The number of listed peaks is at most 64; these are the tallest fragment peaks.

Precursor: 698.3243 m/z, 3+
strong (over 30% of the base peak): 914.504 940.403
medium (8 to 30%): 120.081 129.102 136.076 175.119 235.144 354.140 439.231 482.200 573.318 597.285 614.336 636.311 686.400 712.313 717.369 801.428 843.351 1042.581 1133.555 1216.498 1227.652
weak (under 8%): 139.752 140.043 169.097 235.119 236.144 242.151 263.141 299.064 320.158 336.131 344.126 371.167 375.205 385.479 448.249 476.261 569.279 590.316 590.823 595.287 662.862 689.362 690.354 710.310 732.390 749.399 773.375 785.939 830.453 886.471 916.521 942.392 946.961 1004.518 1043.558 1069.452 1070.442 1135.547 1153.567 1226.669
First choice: DGTKPHLQFEPMDQMYR 99%
Formula: C91H137N25O28S2
Intensity explained: 41%
Protein: Sperm-associated antigen 7 homolog (LOC113498311, A0A7E5W0F2)
Neutral mass: 2091.951 Da
Fragment ions:
- 120.081: imm(F)
- 136.076: imm(Y)
- 175.119: y1
- 235.119: y3^2
- 344.126: PMD internal
- 375.205: b7^2
- 439.231: b8^2
- 476.261: PHLQ internal
- 597.285: y4
- 636.311: b6
- 712.313: y5
- 749.399: b7
- 843.351: y6
- 940.403: y7
- 1069.452: y8
- 1135.547: b10-H2O
- 1153.567: b10
- 1216.498: y9

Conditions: The study covers Spodoptera frugiperda and Trichoplusia ni. Sample conditions: strain: High Five; material: cells; extract: tryptic peptides, high pH reversed-phase prefractionated; method: MaxQuant Andromeda peak list, HCD FTMS. The proteins underwent trypsin digestion. Processing: isotope clusters collapsed and converted to charge 1; other peaks left as measured.